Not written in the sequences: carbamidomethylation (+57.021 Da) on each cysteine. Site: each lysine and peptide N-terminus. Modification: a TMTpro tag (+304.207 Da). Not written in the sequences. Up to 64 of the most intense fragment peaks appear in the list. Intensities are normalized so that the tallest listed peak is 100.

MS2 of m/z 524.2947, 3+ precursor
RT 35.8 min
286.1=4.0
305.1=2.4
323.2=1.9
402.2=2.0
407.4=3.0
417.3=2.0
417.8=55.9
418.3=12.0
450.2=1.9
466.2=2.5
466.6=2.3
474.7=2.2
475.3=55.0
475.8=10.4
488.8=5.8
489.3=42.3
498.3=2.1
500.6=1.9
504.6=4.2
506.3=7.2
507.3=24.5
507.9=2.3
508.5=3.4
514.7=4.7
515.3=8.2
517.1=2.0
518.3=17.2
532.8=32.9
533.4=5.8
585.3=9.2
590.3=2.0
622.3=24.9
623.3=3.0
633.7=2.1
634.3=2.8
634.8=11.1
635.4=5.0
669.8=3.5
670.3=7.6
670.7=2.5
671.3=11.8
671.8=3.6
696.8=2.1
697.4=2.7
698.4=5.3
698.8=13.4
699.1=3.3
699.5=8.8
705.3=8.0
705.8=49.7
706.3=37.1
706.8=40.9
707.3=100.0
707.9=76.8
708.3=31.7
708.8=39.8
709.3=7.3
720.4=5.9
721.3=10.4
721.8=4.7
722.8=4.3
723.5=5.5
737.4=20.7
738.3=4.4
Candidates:
1. SDDDKVAGR: 0.99
Elemental formula: C53[13C]14H113N15[15N]4O23
Bonds covered: 6 of 8
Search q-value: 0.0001
Source protein: Uridylate kinase (pyrH, A0A291QGT2)
Residues: 9-17
Species: Streptomyces formicae
Precursor neutral mass: 1569.862 Da
Order not shown by the fragments: S1-D2, A7-G8
Annotated peaks: y5++ 417.8, y6++ 475.3, b2-H2O 489.3, y7++ 532.8, b3 622.3, b2 507.3, b4 737.4, p-H2O+++ 518.3, b8++ 698.8, b6++ 634.8, b5++ 585.3, b4 iso1 738.3, b3 iso1 623.3, y4 402.2

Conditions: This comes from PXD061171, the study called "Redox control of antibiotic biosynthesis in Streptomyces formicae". Sample: Streptomyces formicae. Proteins were cut into peptides with trypsin. Fragmentation by CID; spectra measured on Orbitrap Eclipse. Fragment tolerance: 0.5 m/z.